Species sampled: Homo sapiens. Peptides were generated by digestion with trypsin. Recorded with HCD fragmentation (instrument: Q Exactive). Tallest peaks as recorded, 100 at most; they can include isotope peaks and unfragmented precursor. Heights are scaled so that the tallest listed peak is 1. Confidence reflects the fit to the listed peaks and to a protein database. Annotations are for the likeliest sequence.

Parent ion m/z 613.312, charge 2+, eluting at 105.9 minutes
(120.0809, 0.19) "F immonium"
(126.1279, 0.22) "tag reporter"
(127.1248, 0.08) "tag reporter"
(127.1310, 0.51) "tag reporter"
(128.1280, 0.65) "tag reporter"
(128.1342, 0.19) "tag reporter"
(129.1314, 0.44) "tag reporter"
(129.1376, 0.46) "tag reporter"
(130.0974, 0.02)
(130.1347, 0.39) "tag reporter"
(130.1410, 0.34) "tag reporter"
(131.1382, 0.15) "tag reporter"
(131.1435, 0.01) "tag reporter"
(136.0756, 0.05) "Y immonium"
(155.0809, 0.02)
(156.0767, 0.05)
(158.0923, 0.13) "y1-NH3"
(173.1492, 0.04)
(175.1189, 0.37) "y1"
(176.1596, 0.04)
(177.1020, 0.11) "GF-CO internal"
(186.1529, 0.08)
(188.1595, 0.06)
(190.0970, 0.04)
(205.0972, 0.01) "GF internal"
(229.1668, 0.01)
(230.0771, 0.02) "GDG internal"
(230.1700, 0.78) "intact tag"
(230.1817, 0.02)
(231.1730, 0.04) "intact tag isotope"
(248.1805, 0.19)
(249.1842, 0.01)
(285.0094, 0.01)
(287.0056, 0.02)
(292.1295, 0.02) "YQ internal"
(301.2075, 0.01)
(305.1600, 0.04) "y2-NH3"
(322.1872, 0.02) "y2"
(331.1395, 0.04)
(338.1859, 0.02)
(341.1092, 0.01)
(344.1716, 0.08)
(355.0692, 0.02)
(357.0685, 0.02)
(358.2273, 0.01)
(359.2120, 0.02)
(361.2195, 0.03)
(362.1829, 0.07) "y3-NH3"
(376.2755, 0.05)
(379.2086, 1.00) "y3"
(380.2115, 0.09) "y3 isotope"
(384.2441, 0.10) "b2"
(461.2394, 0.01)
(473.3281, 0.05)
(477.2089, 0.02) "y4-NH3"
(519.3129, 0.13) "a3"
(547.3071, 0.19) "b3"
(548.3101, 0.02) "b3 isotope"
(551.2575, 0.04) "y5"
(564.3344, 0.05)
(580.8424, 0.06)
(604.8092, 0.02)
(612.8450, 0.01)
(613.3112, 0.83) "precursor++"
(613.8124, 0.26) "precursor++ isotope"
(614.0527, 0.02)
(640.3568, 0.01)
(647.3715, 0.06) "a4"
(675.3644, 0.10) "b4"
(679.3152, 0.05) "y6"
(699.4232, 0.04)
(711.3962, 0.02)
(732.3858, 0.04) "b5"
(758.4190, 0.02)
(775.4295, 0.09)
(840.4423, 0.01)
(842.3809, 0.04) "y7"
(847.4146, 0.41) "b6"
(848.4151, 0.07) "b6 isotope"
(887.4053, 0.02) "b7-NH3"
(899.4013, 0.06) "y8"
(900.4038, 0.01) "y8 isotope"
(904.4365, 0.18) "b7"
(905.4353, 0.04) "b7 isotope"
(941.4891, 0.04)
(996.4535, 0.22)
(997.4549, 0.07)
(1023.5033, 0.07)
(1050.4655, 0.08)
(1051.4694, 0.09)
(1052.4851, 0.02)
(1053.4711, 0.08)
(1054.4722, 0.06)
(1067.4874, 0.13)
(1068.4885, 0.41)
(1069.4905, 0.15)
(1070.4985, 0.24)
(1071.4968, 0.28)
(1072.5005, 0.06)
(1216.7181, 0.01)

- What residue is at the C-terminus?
  Arginine (R).

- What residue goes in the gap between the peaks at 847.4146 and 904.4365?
  The residue mass of glycine (G) is 57.0215, which matches the gap of 57.0219.

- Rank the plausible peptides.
  (+229.16)-PGYQGDGFR (high, 99%)

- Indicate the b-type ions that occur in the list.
  b2, b3, b4, b5, b6 and b7.

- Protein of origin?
  Nidogen-1 (NID1, P14543), residues 830 to 838.